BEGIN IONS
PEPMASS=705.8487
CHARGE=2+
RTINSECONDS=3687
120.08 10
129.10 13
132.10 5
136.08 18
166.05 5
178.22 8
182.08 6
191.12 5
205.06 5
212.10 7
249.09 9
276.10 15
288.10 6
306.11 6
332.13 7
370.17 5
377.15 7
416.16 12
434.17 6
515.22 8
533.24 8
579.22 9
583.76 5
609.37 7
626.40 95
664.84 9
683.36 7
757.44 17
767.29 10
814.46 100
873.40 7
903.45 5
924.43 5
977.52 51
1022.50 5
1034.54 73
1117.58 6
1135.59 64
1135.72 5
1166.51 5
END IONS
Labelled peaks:
m/z 132.10: y1
m/z 136.08: immonium Y
m/z 205.06: internal GM[Oxidation]
m/z 212.10: b3-64
m/z 249.09: internal M[Oxidation]T
m/z 276.10: b3
m/z 288.10: internal GM[Oxidation]T-18
m/z 306.11: internal GM[Oxidation]T
m/z 370.17: b5-64
m/z 377.15: b4
m/z 416.16: b5-18
m/z 434.17: b5
m/z 533.24: b6-64
m/z 579.22: b6-18
m/z 583.76: b11(2+)
m/z 609.37: y5-17
m/z 626.40: y5
m/z 757.44: y6
m/z 767.29: b8-18
m/z 814.46: y7
m/z 977.52: y8
m/z 1034.54: y9
m/z 1117.58: y10-18
m/z 1135.59: y10
m/z 1166.51: b11
Sequence: AGM[Oxidation]TGYGMPRQIL, 0.99
Intensity explained: 84%
Bond coverage: 8 of 12
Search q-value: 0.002
From protein: Transgelin-2 (TAGLN2, P37802)
Location: 187-199
Protein's organism: Homo sapiens
Measured neutral mass: 1409.683 Da
Order not shown by the fragments: A1-M3, P9-Q11

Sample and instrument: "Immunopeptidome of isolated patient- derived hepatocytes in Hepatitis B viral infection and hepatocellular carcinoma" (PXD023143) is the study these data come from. Species of origin: Homo sapiens. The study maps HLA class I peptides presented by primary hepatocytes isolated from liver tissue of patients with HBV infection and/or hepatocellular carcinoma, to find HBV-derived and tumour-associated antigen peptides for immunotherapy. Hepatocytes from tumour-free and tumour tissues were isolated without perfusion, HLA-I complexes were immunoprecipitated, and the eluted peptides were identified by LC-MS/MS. Sample details: extract: HLA-I bound peptides (immunoprecipitation). Digestion: none; peptides measured without protease treatment. Spectra were acquired by HCD fragmentation; the instrument was Orbitrap Fusion Lumos.